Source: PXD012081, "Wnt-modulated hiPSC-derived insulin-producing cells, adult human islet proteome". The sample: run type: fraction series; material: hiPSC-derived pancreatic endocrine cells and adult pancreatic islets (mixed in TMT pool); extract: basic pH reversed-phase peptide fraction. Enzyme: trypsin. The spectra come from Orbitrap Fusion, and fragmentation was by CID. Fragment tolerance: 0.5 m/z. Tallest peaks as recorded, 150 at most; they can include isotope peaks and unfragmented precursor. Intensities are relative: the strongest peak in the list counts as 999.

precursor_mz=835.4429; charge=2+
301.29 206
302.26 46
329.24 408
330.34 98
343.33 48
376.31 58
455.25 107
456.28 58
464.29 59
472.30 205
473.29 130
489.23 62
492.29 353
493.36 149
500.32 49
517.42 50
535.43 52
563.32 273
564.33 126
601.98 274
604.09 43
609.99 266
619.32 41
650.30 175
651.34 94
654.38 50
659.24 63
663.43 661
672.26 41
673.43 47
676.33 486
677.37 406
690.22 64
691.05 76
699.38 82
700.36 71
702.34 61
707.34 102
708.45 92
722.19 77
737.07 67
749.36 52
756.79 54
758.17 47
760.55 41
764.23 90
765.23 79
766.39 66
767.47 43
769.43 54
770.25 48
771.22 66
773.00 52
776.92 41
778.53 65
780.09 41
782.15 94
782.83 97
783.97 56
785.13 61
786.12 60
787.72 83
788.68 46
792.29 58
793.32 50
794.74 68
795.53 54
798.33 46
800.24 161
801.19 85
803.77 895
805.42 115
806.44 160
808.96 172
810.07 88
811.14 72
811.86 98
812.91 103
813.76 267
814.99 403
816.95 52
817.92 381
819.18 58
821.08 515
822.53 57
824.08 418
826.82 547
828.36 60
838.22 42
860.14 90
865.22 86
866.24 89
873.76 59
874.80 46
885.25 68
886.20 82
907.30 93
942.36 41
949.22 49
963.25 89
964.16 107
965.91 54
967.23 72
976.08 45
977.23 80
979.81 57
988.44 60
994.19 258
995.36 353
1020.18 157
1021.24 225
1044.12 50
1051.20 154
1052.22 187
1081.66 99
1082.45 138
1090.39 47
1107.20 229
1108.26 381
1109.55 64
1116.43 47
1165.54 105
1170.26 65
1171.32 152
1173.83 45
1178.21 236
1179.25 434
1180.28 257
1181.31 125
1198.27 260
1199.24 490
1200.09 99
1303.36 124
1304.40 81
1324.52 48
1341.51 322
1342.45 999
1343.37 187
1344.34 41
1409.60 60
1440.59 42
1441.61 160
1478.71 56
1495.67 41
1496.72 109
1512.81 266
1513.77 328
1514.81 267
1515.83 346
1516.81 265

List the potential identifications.
[+229.1629]-VYASGGTEGFPLSR
Probability correct: 0.99

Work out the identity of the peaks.
301.29: a1; 329.24: b1; 455.25: y4-NH3; 464.29: a2; 472.30: y4; 492.29: b2; 493.36: b2 M+1; 535.43: a3; 563.32: b3; 564.33: b3 M+1; 619.32: y5; 650.30: b4; 651.34: b4 M+1; 676.33: y6; 707.34: b5; 805.42: y7; 826.82: p-H2O^2; 1341.51: y13; 1495.67: b13

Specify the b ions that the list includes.
b1, b2, b3, b4, b5 and b13.

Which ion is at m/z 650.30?
At m/z 650.30: b4, corresponding to the first 4 residues (VYAS), charge 1+.